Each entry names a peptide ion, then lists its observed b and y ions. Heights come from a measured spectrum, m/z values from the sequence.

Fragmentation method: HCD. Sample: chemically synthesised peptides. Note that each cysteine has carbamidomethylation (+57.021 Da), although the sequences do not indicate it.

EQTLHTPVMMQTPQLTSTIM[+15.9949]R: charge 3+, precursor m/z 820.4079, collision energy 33
175.12; I=59 = y1
258.11; I=9 = b2
359.16; I=6 = b3
435.24; I=11 = y3
519.26; I=7 = b9^2
531.78; I=39 = y9^2
536.29; I=9 = y4
582.31; I=5 = y10^2
584.78; I=4 = b10^2
609.30; I=24 = b5
623.32; I=19 = y5
646.34; I=5 = y11^2
710.35; I=62 = b6
724.37; I=50 = y6
837.45; I=40 = y7
906.47; I=34 = b8
965.51; I=15 = y8
994.49; I=9 = y17^2
1037.51; I=63 = b9
1062.56; I=100 = y9
1163.61; I=11 = y10
1168.55; I=25 = b10
1296.61; I=16 = b11
1397.66; I=12 = b12

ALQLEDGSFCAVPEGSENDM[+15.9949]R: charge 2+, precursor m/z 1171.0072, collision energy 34
175.12; I=11 = y1
185.13; I=8 = b2
313.19; I=23 = b3
322.15; I=16 = y2
824.32; I=5 = y7
1014.92; I=100 = y18^2
1050.42; I=41 = y9
1220.52; I=5 = y11

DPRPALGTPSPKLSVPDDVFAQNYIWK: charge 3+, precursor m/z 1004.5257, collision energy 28
147.11; I=12 = y1
333.19; I=20 = y2
369.19; I=4 = b3
446.28; I=4 = y3
665.88; I=4 = b13^2
748.36; I=8 = y12^2
758.93; I=16 = b15^2
808.43; I=12 = b8
864.97; I=12 = b17^2
922.48; I=12 = y7
972.02; I=8 = b19^2
992.52; I=16 = b10
1010.53; I=4 = y17^2
1069.55; I=12 = y8
1102.57; I=4 = y19^2
1153.10; I=20 = y20^2
1168.61; I=12 = y9
1202.12; I=16 = b23^2
1283.64; I=20 = y10
1495.72; I=100 = y12
1594.79; I=4 = y13
1681.82; I=8 = y14

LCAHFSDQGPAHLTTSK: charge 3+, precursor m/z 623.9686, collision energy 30
147.11; I=53 = y1
234.14; I=33 = y2
274.12; I=47 = b2
335.19; I=27 = y3
343.70; I=47 = y6^2
427.74; I=40 = y8^2
436.24; I=47 = y4
456.25; I=40 = y9^2
482.22; I=27 = b4
508.72; I=7 = b9^2
520.28; I=27 = y10^2
549.32; I=47 = y5
621.31; I=53 = y12^2
629.29; I=27 = b5
661.29; I=40 = b12^2
686.38; I=47 = y6
694.84; I=60 = y13^2
717.83; I=20 = b13^2
757.42; I=20 = y7
763.37; I=100 = y14^2
768.36; I=20 = b14^2
798.89; I=87 = y15^2
831.35; I=73 = b7
854.47; I=40 = y8
862.40; I=7 = b16^2
878.91; I=27 = y16^2
911.49; I=53 = y9
959.40; I=13 = b8
1016.43; I=40 = b9
1184.52; I=20 = b11
1241.61; I=27 = y12
1388.68; I=13 = y13

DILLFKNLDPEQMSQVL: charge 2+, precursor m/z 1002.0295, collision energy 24
132.10; I=4 = y1
229.12; I=11 = b2
231.17; I=11 = y2
342.20; I=33 = b3
359.23; I=11 = y3
446.26; I=9 = y4
455.29; I=24 = b4
577.30; I=7 = y5
602.35; I=11 = b5
713.88; I=30 = b12^2
779.40; I=33 = b13^2
822.92; I=22 = b14^2
831.43; I=13 = y14^2
834.40; I=2 = y7
844.49; I=11 = b7
886.95; I=26 = b15^2
931.46; I=61 = y8
936.48; I=89 = b16^2
957.58; I=43 = b8
1046.48; I=13 = y9
1072.60; I=100 = b9
1298.70; I=9 = b11
1426.76; I=7 = b12

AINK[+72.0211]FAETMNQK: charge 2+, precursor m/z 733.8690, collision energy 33
147.11; I=15 = y1
185.13; I=29 = b2
275.17; I=10 = y2
299.17; I=21 = b3
389.21; I=40 = y3
474.25; I=5 = b8^2
499.29; I=34 = b4
520.25; I=23 = y4
584.79; I=3 = y9^2
621.30; I=39 = y5
646.36; I=2 = b5
717.39; I=2 = b6
750.35; I=40 = y6
821.38; I=92 = y7
968.45; I=100 = y8
1168.57; I=23 = y9
1282.61; I=25 = y10

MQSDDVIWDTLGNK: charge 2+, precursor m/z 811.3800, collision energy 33
147.11; I=8 = y1
260.11; I=100 = b2
261.16; I=14 = y2
318.18; I=44 = y3
347.14; I=16 = b3
431.26; I=25 = y4
462.17; I=7 = b4
532.31; I=50 = y5
577.19; I=11 = b5
647.34; I=49 = y6
676.26; I=8 = b6
789.34; I=3 = b7
833.42; I=95 = y7
946.50; I=60 = y8
1045.57; I=16 = y9
1160.59; I=13 = y10
1275.62; I=13 = y11
1362.65; I=68 = y12
1490.71; I=2 = y13